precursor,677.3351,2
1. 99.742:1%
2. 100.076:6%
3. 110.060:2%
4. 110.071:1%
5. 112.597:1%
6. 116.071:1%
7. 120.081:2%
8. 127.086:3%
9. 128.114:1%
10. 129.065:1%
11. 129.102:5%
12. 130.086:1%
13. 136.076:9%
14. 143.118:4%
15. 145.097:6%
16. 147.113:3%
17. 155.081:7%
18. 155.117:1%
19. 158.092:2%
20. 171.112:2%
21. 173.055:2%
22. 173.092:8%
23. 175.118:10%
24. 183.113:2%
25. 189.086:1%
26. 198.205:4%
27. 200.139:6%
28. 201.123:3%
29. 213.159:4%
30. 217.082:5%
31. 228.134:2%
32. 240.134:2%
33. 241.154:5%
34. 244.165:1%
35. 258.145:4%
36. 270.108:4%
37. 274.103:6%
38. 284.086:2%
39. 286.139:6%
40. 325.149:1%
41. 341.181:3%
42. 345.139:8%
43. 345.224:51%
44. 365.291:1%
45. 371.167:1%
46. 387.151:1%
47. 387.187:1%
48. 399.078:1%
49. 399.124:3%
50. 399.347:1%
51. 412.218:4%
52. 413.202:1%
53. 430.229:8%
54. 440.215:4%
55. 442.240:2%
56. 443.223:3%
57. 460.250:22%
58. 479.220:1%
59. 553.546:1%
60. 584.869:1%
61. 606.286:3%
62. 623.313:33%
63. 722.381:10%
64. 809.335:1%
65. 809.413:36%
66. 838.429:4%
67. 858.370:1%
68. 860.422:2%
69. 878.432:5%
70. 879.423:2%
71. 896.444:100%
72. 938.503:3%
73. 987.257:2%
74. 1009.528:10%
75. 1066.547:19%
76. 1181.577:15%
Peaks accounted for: 175.12 y1 +R, 345.22 y3 +GL, 460.25 y4 +N(+0.98), 623.31 y5 +Y, 722.38 y6 +V, 809.41 y7 +S, 896.44 y8 +S, 1009.53 y9 +L, 1066.55 y10 +G, 1181.58 y11 +D, 173.09 b2 +AT, 345.14 b4 +DG, 158.09 y1-NH3, 442.24 y4-H2O, 443.22 y4-NH3, 606.29 y5-NH3, 878.43 y8-H2O, 879.42 y8-NH3, 155.08 b2-H2O, 270.11 b3-H2O, 440.22 b5-H2O, 145.10 a2, 143.12 internal-GL-CO, 171.11 internal-GL, 173.06 internal-DG, 183.11 internal-LS-H2O, 189.09 internal-TD-CO, 201.12 internal-LS, 217.08 internal-TD, 240.13 internal-GLS-H2O, 258.15 internal-GLS, 274.10 internal-TDG, 286.14 internal-DGL, 387.19 internal-TDGL, 136.08 Imm-Y
Suggested sequence: ATDGLSSVYN(+0.98)GLR (confidence 0.99)
Modified residues: deamidation on N10 | Calculated monoisotopic mass: 1352.6572 Da | Precursor mass error: -1.2 ppm | Matched intensity: 81% | Cleavages seen: 10 of 12 | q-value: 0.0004 | Order taken from the database: A1-T2, G11-L12

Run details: Species sampled: Schistosoma mansoni. Sample details: material: esophageal fragment of adult worm; time: adult, 45 days after mouse infection. Cleaved with trypsin. Instrument | Q Exactive HF.